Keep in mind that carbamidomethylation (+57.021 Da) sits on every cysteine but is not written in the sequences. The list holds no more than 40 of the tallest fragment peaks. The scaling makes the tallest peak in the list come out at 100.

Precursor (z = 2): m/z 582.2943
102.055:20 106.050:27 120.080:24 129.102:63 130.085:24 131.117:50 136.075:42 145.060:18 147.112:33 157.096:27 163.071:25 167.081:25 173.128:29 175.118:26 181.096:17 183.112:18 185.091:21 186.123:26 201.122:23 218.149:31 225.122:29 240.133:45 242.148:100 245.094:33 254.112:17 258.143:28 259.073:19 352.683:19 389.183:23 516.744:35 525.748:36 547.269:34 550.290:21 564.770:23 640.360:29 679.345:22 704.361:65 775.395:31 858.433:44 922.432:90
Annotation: 147.112 -> y1 +K | 218.149 -> y2 +A | 704.361 -> y6 | 352.683 -> y6++ | 775.395 -> y7 +A | 922.432 -> y8 +M[+15.9949] | 525.748 -> y9++ +Q | 242.148 -> b2 +IQ | 389.183 -> b3 +M[+15.9949] | 129.102 -> y1-H2O | 130.085 -> y1-NH3 | 201.122 -> y2-NH3 | 640.360 -> y6-CH4SO | 858.433 -> y8-CH4SO | 516.744 -> y9-H2O++ | 225.122 -> b2-NH3 | 550.290 -> parent-CH4SO++ | 245.094 -> int PM[+15.9949] | 102.055 -> imm(E)
Match: IQM[+15.9949]APM[+15.9949]IEAK (prob. 99%)
Formula: C49H86N12O16S2; Calculated monoisotopic mass: 1162.5726 Da; Precursor mass error: +1.2 ppm; Intensity explained: 57%; Backbone bonds with an ion: 6 of 9; From protein: Vitellogenin domain-containing protein (Bm14109, A0A4E9FEZ1); Residues: 209-218; Order not shown by the fragments: P5-E8

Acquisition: Sample origin: Brugia malayi. Sample conditions: material: whole worms; time: adult male; treatment: PNGase F deglycosylation in 18O water; extract: total tryptic peptides (no enrichment). The proteins underwent trypsin digestion. Run on Q Exactive.